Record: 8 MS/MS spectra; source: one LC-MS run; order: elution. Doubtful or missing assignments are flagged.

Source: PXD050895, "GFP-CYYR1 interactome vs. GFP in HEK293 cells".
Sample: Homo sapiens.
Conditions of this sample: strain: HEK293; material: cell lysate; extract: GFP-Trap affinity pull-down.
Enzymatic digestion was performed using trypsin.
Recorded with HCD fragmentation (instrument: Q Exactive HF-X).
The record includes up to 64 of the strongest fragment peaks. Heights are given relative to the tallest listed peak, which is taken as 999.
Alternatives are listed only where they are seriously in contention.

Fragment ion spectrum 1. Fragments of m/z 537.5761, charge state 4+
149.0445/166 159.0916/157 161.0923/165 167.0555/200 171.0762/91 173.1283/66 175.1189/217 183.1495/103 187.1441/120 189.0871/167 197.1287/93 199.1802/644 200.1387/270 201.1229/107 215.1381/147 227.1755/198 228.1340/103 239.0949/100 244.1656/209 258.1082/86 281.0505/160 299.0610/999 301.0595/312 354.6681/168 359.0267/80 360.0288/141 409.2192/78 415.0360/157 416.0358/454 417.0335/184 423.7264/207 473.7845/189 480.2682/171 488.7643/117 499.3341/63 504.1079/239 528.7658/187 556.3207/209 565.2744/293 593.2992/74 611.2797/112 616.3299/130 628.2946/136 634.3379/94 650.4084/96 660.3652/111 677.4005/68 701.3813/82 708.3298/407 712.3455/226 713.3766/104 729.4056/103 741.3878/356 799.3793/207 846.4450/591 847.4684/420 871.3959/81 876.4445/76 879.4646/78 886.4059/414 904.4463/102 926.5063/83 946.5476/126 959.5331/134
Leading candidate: LLKEVSALHPLPAQPHLKR - 60%
Interpreted peaks:
  175.1189 y1
  650.4084 y5
  946.5476 y8
  473.7845 y8++
  227.1755 b2
  200.1387 y3-NH3++
  199.1802 a2
Further peaks fit a co-eluting peptide: STSSFSCLSR [z=2] - b2 189.0871, y5 565.2744, y6 712.3455, y7 799.3793, y8 886.4059

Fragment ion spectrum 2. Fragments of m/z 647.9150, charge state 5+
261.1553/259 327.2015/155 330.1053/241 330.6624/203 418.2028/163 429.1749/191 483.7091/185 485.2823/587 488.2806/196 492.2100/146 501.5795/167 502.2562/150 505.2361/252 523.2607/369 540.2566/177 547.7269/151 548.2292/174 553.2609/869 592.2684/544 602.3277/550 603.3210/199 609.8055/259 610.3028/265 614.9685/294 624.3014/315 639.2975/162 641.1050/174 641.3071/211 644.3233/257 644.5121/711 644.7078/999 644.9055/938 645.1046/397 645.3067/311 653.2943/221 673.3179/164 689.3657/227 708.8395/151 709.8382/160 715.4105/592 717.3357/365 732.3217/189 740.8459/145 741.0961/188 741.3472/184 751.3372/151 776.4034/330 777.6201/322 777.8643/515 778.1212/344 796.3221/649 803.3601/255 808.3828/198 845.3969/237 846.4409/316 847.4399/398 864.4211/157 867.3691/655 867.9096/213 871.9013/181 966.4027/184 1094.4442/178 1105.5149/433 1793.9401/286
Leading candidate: KFENRDQYSHLLSDHFLPYQGHNSFR - 90%
Elemental formula: C146H207N43O42; Monoisotopic mass: 3234.5384 Da; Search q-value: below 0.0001; Source protein: tRNA (guanine(10)-N(2))-methyltransferase TRMT11 (TRMT11, Q7Z4G4); Residues: 418-443
Interpreted peaks:
  523.2607 y4
  330.6624 y5++
  717.3357 y6
  845.3969 y7
  1105.5149 y9
  553.2609 y9++
  609.8055 y10++
  501.5795 y12+++
  644.3233 y16+++
  653.2943 b10++
  709.8382 b11++
  624.3014 b15+++
  673.3179 b16+++
  644.5121 precursor-NH3^5
  610.3028 y10++ 13C
  644.7078 precursor-NH3^5 13C
  644.9055 precursor-NH3^5 13C2
  645.1046 precursor-NH3^5 13C3
Further peaks fit a co-eluting peptide: M[+15.9949]SMKEVDEQMLNVQNK [z=3] - y2 261.1553, y4 488.2806, y5 602.3277, y6 715.4105, b9 1094.4442

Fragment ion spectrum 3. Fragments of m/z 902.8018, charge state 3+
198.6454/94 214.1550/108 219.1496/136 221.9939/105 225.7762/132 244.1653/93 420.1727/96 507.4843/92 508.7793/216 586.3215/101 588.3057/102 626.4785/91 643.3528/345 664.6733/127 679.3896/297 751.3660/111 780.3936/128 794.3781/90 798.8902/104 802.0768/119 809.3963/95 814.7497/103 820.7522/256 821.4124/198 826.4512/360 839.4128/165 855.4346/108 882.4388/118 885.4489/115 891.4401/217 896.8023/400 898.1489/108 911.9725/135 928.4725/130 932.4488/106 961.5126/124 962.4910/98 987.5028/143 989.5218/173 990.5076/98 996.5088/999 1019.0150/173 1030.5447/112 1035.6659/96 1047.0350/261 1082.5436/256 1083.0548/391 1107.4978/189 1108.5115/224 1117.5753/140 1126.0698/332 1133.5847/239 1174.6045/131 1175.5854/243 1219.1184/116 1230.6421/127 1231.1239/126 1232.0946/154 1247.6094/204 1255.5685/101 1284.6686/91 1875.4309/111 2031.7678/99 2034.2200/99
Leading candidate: FVGHTKDVLSVAFSSDNRQIVSGSR - 90%
Elemental formula: C117H188N36O38; Monoisotopic mass: 2705.3885 Da; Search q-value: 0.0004; Source protein: Small ribosomal subunit protein RACK1 (RACK1, P63244); Residues: 101-125
Interpreted peaks:
  508.7793 y9++
  855.4346 y16++
  911.9725 y17++
  961.5126 y18++
  1019.0150 y19++
  1083.0548 y20++
  1133.5847 y21++
  1230.6421 y23++
  820.7522 y23+++
  219.1496 a2
  896.8023 precursor-H2O+++

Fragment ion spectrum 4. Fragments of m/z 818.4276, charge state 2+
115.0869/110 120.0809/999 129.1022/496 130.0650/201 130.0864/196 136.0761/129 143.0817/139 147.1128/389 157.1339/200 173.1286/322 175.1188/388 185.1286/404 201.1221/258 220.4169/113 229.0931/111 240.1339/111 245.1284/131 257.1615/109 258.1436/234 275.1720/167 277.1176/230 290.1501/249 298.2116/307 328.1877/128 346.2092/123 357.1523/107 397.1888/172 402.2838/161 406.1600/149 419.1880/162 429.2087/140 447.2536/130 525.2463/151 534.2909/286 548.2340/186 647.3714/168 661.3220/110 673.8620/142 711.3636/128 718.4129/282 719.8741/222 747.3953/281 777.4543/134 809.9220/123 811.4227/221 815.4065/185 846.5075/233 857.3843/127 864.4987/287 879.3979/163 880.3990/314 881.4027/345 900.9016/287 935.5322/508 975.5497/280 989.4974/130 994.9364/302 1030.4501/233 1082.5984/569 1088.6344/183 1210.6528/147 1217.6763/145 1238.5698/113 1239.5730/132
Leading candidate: AAFEELEKALSTAQK - 90%
Elemental formula: C72H118N18O25; Monoisotopic mass: 1634.8516 Da; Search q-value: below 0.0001; Source protein: Golgin subfamily A member 4 (GOLGA4, Q13439); Residues: 411-425
Interpreted peaks:
  147.1128 y1
  275.1720 y2
  346.2092 y3
  447.2536 y4
  534.2909 y5
  647.3714 y6
  718.4129 y7
  846.5075 y8
  975.5497 y9
  1088.6344 y10
  1217.6763 y11
  673.8620 y12++
  747.3953 y13++
  143.0817 b2
  290.1501 b3
  419.1880 b4
  548.2340 b5
  661.3220 b6
  989.4974 b9
  129.1022 y1-H2O
  130.0864 y1-NH3
  257.1615 y2-H2O
  258.1436 y2-NH3
  115.0869 a2
  809.9220 precursor-NH3++
  406.1600 internal FEE
  120.0809 imm(F)

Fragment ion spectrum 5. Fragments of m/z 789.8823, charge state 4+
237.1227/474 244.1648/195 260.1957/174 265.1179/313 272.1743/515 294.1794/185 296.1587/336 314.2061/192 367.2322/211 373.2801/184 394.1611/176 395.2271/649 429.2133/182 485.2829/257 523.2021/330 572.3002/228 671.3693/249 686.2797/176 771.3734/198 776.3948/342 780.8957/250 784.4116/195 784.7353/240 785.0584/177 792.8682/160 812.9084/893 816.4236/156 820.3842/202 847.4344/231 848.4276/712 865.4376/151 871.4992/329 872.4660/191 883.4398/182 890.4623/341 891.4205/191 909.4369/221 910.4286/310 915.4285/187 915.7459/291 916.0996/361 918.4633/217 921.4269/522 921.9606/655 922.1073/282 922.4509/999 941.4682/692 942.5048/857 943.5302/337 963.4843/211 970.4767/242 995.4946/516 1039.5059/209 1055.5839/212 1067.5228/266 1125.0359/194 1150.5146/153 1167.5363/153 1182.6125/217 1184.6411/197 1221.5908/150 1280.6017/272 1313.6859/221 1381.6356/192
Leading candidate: TPPVPDSGSANGSFFAPSRDM[+15.9949]YSHYVLLK - 90%
Elemental formula: C142H210N36O44S; Monoisotopic mass: 3155.5022 Da; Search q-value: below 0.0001; Source protein: Mid1-interacting protein 1 (MID1IP1, Q9NPA3); Residues: 67-95
Interpreted peaks:
  260.1957 y2
  373.2801 y3
  812.9084 y13++
  848.4276 y14++
  921.9606 y15++
  995.4946 y16++
  1067.5228 y18++
  1381.6356 y25++
  921.4269 y25+++
  296.1587 b3
  395.2271 b4
  816.4236 y14-CH4SO++
  820.3842 b9-H2O
  891.4205 b10-H2O
  367.2322 a4
  294.1794 internal PPV

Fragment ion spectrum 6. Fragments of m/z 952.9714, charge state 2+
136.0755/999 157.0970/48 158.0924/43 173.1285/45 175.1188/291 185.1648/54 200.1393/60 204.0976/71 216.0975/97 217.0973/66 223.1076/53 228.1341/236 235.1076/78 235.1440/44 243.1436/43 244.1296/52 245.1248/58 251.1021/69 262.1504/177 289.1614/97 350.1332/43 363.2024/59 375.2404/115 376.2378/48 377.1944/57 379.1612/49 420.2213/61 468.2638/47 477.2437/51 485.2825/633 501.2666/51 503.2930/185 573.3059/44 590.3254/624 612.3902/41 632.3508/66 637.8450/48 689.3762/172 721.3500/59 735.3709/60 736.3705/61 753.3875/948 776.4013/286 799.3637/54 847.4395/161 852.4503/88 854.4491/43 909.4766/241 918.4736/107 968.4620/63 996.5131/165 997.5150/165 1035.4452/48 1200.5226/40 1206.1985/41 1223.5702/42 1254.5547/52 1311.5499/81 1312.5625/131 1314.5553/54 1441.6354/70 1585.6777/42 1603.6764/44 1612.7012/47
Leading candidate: TAAKEPPGSEPSAFAFLNA - 90%
Elemental formula: C86H129N21O28; Monoisotopic mass: 1903.9316 Da; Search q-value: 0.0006; Source protein: AP-4 complex accessory subunit Tepsin (TEPSIN, Q96N21); Residues: 507-525
Interpreted peaks:
  204.0976 y2
  753.3875 y7
  244.1296 b3
  501.2666 b5
  420.2213 b9++
  968.4620 b10
  1223.5702 b13
  721.3500 b15++
  736.3705 y7-NH3
  735.3709 b8-NH3

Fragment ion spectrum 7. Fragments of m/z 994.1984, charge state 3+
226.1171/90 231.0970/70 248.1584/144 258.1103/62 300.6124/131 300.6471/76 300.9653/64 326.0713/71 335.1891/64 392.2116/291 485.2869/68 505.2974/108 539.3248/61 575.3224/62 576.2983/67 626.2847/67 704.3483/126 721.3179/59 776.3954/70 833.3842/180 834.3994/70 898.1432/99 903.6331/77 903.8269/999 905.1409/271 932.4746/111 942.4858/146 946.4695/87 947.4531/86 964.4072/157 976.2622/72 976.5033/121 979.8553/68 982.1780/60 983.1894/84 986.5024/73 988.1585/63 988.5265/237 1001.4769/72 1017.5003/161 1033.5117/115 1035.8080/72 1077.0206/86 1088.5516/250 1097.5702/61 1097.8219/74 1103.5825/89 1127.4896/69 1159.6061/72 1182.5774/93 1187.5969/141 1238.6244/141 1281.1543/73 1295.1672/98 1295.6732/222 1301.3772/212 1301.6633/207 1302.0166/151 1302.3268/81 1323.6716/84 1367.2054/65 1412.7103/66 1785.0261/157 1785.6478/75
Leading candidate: VGDPQELNGITRALCATRQEPLLIGSTK - 60%
Interpreted peaks:
  248.1584 y2
  335.1891 y3
  392.2116 y4
  505.2974 y5
  903.8269 y25+++
  626.2847 b6
  1077.0206 b20++
  1238.6244 b23++
  1295.1672 b24++
  1323.6716 b25++
  1367.2054 b26++
  988.5265 precursor-NH3+++
  1295.6732 b24++ 13C

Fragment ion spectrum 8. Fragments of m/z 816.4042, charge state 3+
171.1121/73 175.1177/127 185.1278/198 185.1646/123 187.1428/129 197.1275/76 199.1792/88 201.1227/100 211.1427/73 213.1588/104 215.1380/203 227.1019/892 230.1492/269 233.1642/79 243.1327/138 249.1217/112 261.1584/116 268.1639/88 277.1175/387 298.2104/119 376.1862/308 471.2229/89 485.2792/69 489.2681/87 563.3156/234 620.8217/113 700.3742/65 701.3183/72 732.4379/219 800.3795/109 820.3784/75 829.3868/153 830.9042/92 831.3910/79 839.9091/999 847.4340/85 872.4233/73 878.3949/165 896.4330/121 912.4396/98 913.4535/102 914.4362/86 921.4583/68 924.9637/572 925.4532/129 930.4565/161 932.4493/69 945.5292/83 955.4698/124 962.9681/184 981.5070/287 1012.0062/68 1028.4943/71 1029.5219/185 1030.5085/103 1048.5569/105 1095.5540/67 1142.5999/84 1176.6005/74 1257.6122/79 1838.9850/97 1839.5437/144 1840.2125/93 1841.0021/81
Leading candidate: TKPMLETEVLDNDGGGLATIFEP - 90%
Elemental formula: C107H171N25O38S; Monoisotopic mass: 2446.1938 Da; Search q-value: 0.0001; Source protein: Exportin-5 (XPO5, Q9HAV4); Residues: 1182-1204
Interpreted peaks:
  230.1492 b2
  700.3742 b6
  930.4565 b8
  1029.5219 b9
  1142.5999 b10
  829.3868 b16++
  921.4583 b18++
  227.1019 y2-H2O
  912.4396 b8-H2O
  820.3784 b16-H2O++
  962.9681 b19-H2O++
  471.2229 internal PMLE
  701.3183 internal PMLETE